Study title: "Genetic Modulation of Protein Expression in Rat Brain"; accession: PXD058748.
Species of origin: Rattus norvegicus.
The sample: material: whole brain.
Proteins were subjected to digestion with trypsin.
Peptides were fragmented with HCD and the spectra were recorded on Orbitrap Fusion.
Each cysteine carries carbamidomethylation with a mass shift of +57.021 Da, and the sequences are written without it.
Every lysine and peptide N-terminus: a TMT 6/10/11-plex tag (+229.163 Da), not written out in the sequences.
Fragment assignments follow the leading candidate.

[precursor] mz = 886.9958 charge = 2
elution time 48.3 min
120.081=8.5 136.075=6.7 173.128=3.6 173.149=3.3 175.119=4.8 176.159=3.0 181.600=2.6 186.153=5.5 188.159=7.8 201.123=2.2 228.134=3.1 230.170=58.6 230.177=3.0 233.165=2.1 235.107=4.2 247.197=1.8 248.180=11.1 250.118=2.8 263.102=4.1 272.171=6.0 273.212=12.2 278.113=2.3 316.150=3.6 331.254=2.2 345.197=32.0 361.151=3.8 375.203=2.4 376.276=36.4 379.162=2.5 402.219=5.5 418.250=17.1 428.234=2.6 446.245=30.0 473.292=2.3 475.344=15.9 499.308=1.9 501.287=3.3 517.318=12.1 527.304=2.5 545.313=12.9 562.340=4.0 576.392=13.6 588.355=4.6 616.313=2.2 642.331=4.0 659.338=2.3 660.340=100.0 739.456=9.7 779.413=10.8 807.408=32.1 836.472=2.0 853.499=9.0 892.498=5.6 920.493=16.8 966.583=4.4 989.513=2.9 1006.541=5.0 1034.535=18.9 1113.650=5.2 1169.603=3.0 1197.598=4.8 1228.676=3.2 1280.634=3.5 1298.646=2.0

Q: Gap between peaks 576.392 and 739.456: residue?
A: A difference of 163.064 is observed; it matches tyrosine (Y), residue mass 163.063.

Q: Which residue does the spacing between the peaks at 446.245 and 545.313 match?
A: A gap of 99.068 fits valine (V), residue mass 99.068.

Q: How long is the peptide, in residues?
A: 11 amino acid residues.

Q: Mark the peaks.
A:
y1: 376.276
y2: 475.344
y3: 576.392
y4: 739.456
y5: 853.499
y6: 966.583
y7: 1113.650
y8: 1228.676
b1: 345.197
b2: 446.245
b3: 545.313
b4: 660.340
b5: 807.408
b6: 920.493
b7: 1034.535
b8: 1197.598
b9: 1298.646
y5-NH3: 836.472
b2-H2O: 428.234
b3-H2O: 527.304
b4-H2O: 642.331
b9-H2O: 1280.634
a2: 418.250
a3: 517.318
a5: 779.413
a6: 892.498
a7: 1006.541
a8: 1169.603
int. TV-CO: 173.128
int. TV: 201.123
int. LN: 228.134
int. DF-CO: 235.107
int. NY-CO: 250.118
int. DF: 263.102
int. NY: 278.113
int. TVD: 316.150
int. NYT-H2O: 361.151
int. FLN: 375.203
int. NYT: 379.162
immonium F: 120.081
immonium Y: 136.075
tag ion: 230.170

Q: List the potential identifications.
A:
1. DTVDFLNYTVK | 0.99

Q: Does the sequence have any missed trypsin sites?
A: Missed sites: 0.

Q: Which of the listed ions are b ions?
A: b1, b2, b3, b4, b5, b6, b7, b8 and b9.

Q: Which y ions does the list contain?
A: y1, y2, y3, y4, y5, y6, y7 and y8.

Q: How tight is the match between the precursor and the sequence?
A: Computed m/z 886.9954, giving +0.5 ppm error.